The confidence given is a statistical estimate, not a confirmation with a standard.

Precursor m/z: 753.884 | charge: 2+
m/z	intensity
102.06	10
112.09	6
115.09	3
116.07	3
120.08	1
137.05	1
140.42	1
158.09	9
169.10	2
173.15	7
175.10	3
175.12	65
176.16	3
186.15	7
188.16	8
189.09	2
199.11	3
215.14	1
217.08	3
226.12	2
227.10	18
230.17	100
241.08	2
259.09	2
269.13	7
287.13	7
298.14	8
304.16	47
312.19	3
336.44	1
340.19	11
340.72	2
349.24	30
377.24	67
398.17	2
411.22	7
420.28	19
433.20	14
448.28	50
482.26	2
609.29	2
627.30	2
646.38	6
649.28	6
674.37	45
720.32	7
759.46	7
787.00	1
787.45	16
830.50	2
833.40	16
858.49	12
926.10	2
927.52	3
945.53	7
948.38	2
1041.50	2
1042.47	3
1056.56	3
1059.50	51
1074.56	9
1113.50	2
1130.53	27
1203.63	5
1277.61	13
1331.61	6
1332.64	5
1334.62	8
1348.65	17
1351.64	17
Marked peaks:
intact tag	230.17
b1	377.24
y1	175.12
y9	1059.50
b2	448.28
y2	304.16
b4	674.37
a1	349.24
y10	1130.53
a2	420.28
int PE	227.10
y7	833.40
b5	787.45
y3	433.20
b6	858.49
int PEI	340.19
imm E	102.06
b8	1074.56
y1-NH3	158.09
int APE	298.14
int APEI	411.22
b7	945.53
y2-NH3	287.13
y6	720.32
a5	759.46
a4	646.38
imm R-NH3	112.09
y5	649.28
b10	1332.64
int SE	217.08
int PE-CO	199.11
y9-NH3	1042.47
b8-H2O	1056.56
b7-H2O	927.52
int EE-H2O	241.08
int EE	259.09
int SE-CO	189.09
int AP	169.10
y10-NH3	1113.50
imm F	120.08
Candidate peptides: {"(tmt)-FAPEIASEEER": "confident"}
PTMs: a TMT 6/10/11-plex tag on the N-terminus | Elemental formula: C63[13C]4H104N15[15N]O23 | Theoretical neutral mass: 1505.7565 Da | Explained intensity: 84% | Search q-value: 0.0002 | Protein: Ribosyldihydronicotinamide dehydrogenase [quinone] (NQO2, P16083) | Species: Homo sapiens | Order not fixed by the main ion series: P3-E4

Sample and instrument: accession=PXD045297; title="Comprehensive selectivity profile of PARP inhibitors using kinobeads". This sample is of Homo sapiens origin. Experimental condition: material: lysate mix of HEK293, K-562, HepG2 cells and placenta; method: kinobeads pull-down, TMT labelled. Proteins were cut into peptides with trypsin.